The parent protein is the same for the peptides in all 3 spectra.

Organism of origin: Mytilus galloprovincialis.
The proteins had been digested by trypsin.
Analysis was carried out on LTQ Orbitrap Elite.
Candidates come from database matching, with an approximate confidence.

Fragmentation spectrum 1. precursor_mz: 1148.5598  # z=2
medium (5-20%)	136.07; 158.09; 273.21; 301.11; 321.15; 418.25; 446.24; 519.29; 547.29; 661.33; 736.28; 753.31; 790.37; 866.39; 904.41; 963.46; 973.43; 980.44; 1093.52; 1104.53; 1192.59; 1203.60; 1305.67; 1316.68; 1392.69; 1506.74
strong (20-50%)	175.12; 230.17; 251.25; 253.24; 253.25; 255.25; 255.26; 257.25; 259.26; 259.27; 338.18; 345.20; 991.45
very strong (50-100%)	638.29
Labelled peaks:
m/z 175.12: y1 +R
m/z 338.18: y2 +Y
m/z 638.29: y5 +GNE
m/z 753.31: y6 +N(deam)
m/z 866.39: y7 +I
m/z 980.44: y8 +N
m/z 1093.52: y9 +L
m/z 1192.59: y10 +V
m/z 1305.67: y11 +L
m/z 1506.74: y13 +NS
m/z 345.20: b1 +(tmt)-D
m/z 446.24: b2 +T
m/z 547.29: b3 +T
m/z 661.33: b4 +N
m/z 790.37: b5 +E
m/z 904.41: b6 +N
m/z 991.45: b7 +S
m/z 1104.53: b8 +L
m/z 1203.60: b9 +V
m/z 1316.68: b10 +L
m/z 158.09: y1-17
m/z 321.15: y2-17
m/z 736.28: y6-17
m/z 973.43: b7-18
m/z 418.25: a2
m/z 519.29: a3
m/z 963.46: a7
m/z 301.11: int GNE
m/z 136.07: imm Y
m/z 230.17: whole tag
Rank 1: (tmt)-DTTNENSLVLNIN(deam)GNEYR
Posterior probability: 99%

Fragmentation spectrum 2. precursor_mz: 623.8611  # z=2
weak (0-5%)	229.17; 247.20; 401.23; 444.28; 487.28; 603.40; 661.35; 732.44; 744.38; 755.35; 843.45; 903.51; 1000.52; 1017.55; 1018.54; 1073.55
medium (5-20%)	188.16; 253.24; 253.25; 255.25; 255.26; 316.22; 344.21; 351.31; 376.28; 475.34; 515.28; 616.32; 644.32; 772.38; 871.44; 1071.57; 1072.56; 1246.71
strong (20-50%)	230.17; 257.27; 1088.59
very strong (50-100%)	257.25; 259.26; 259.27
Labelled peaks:
m/z 376.28: y1 +K(tmt)
m/z 475.34: y2 +V
m/z 603.40: y3 +Q
m/z 732.44: y4 +E
m/z 903.51: y6 +GN
m/z 344.21: b1 +(tmt)-N
m/z 401.23: b2 +G
m/z 515.28: b3 +N
m/z 644.32: b4 +E
m/z 772.38: b5 +Q
m/z 871.44: b6 +V
m/z 755.35: b5-17
m/z 316.22: a1
m/z 487.28: a3
m/z 616.32: a4
m/z 744.38: a5
m/z 843.45: a6
m/z 1246.71: precursor
m/z 230.17: whole tag
Rank 1: (tmt)-NGNEQVK(tmt)
Posterior probability: 99%

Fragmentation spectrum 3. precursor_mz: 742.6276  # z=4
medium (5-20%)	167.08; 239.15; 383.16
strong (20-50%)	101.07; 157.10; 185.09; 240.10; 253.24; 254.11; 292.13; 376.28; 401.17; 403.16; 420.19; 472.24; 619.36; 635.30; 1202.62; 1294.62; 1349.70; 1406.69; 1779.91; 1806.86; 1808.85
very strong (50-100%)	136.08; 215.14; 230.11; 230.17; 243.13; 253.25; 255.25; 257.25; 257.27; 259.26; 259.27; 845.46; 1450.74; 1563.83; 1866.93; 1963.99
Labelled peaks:
m/z 376.28: y1 +K(tmt)
m/z 619.36: y3 +NE
m/z 845.46: y5 +PE
m/z 1202.62: y8 +SNR
m/z 1349.70: y9 +F
m/z 1450.74: y10 +T
m/z 1563.83: y11 +I
m/z 1779.91: y13 +SE
m/z 1866.93: y14 +S
m/z 1963.99: y15 +P
m/z 243.13: b2 +LE
m/z 472.24: b4 +TQ
m/z 635.30: b5 +Y
m/z 215.14: a2
m/z 157.10: int PS-28
m/z 167.08: int PS-18
m/z 185.09: int PS
m/z 230.11: int TQ
m/z 292.13: int QY
m/z 401.17: int PSSE
m/z 420.19: int QYQ
m/z 101.07: imm Q
m/z 136.08: imm Y
m/z 230.17: whole tag
Rank 1: LETQYQQLPSSEITFSNRPENEK(tmt)
Posterior probability: 99%

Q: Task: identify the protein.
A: Vitellinogen open beta-sheet domain-containing protein (MGAL_10B011716, A0A8B6HL13).